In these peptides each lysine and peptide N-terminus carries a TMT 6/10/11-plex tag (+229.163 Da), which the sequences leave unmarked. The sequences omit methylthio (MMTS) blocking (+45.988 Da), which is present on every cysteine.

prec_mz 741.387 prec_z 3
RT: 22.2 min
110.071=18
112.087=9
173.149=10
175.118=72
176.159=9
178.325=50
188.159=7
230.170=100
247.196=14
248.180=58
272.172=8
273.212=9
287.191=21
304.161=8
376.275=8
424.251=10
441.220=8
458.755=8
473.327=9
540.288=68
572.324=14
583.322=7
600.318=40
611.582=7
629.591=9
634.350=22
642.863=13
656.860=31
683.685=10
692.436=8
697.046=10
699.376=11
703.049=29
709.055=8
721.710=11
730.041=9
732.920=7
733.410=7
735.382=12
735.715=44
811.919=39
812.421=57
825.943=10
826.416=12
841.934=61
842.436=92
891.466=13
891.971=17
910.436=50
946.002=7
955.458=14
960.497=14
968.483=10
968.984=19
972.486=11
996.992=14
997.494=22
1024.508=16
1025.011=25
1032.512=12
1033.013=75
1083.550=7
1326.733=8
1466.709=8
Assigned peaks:
175.118 → y1 +R
304.161 → y2 +E
441.220 → y3 +H
540.288 → y4 +V
910.436 → y8
634.350 → y9^2+ +K
811.919 → y12^2+ +PEE
968.483 → y15^2+ +PSE
287.191 → b1 +G
600.318 → b4 +PSE
826.416 → b6 +PE
955.458 → b7 +E
656.860 → b8^2+ +K
841.934 → b12^2+
891.466 → b13^2+ +V
572.324 → a4
735.382 → precursor-18^3+
735.715 → precursor-17^3+
110.071 → H immonium
112.087 → R-17 immonium
230.170 → cleaved tag
812.421 → y12^2+ 13C
842.436 → b12^2+ 13C
891.971 → b13^2+ 13C
968.984 → y15^2+ 13C
Putative peptide: GPSEPEEKPASDVHER, near certain
Explained intensity: 60% | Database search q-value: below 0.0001 | Organism: Mus musculus | Residues the ladder does not order: P2-E4, P5-E6, P9-D12

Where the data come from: The sample was taken from Mus musculus. Experimental condition: strain: C57BL/6J; material: quadriceps muscle; extract: TiO2 phosphopeptide enrichment (acetyl-lysine flow-through); sex: female; mixed groups: young, aged, aged + Corylin, pooled reference. Digestion of the proteins employed trypsin. Instrument for these spectra: Orbitrap Fusion Lumos.